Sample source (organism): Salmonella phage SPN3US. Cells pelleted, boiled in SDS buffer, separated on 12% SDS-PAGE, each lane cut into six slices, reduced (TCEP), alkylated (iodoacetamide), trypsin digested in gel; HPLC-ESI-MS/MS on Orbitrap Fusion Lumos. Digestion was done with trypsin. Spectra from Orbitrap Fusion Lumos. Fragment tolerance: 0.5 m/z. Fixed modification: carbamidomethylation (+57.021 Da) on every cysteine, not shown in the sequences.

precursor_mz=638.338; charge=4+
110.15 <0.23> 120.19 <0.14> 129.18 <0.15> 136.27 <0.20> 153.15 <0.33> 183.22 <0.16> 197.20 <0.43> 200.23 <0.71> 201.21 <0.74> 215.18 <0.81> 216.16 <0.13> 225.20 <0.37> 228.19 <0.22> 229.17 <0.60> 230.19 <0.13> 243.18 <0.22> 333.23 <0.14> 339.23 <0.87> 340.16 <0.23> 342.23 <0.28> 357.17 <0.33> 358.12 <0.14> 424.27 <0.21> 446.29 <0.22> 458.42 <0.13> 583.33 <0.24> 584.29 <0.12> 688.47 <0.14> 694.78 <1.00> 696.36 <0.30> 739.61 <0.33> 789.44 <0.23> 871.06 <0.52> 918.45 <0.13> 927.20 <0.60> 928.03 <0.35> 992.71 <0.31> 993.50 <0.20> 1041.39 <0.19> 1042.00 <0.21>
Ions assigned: 333.23 = y3 +ADK; 446.29 = y4 +L; 583.33 = y5 +H; 696.36 = y6 +L; 739.61 = y13++; 927.20 = y16++ +LYV; 992.71 = y17++ +M; 1041.39 = y18++ +P; 694.78 = y18+++; 243.18 = b2 +EI; 357.17 = b3 +N; 129.18 = y1-H2O; 215.18 = a2; 110.15 = imm. H; 136.27 = imm. Y; 584.29 = y5 isotope
Suggested sequence: EINIPMLYVSHSLDEILHLADK
Confidence in the match: 99%
Mods: none
Intensity explained: 41%
Backbone bonds with an ion: 10 of 21
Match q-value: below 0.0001
Precursor neutral mass: 2549.323 Da